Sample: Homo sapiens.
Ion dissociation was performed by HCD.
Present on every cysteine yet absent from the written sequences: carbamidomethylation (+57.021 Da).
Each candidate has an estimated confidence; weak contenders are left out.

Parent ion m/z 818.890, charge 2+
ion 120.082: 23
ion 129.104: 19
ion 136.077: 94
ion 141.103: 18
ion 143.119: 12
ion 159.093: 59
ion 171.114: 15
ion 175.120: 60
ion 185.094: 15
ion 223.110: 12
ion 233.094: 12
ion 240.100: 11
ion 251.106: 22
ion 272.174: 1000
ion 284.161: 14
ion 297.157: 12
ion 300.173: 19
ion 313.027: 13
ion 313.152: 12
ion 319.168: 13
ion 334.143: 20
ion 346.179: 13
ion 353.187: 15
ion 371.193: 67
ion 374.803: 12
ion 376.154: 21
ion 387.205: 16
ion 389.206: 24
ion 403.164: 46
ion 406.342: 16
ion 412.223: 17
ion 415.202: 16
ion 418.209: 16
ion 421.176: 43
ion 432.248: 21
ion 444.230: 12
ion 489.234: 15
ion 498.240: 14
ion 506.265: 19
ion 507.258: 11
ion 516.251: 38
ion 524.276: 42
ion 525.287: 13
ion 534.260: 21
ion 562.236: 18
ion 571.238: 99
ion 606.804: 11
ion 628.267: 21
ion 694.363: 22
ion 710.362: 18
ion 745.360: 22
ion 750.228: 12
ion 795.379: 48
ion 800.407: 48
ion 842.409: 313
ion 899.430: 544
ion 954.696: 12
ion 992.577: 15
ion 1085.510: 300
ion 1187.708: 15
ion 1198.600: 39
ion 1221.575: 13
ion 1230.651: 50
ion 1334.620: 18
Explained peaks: {"y1 +R": 175.120, "y2 +P": 272.174, "y3 +D": 387.205, "y7": 745.360, "y8 +P": 842.409, "y9 +G": 899.430, "y10 +W": 1085.510, "y11 +L": 1198.600, "b2 +YS": 251.106, "b7": 795.379, "b2-H2O": 233.094, "b3-H2O": 334.143, "b4-H2O": 421.176, "b5-H2O": 534.260, "a2": 223.110, "int. PS": 185.094, "int. LW": 300.173, "int. STSL": 389.206, "int. SLWG": 444.230, "int. PPSSSD": 571.238, "imm Y": 136.077, "imm W": 159.093}
Best hit: YSTSLWGPPSSSDPR
Confidence: near certain
Modifications: none
Monoisotopic mass: 1635.7529 Da
From protein: Trinucleotide repeat-containing gene 6A protein (TNRC6A, Q8NDV7)
Position in protein: 1924-1938
Neutral mass: 1635.765 Da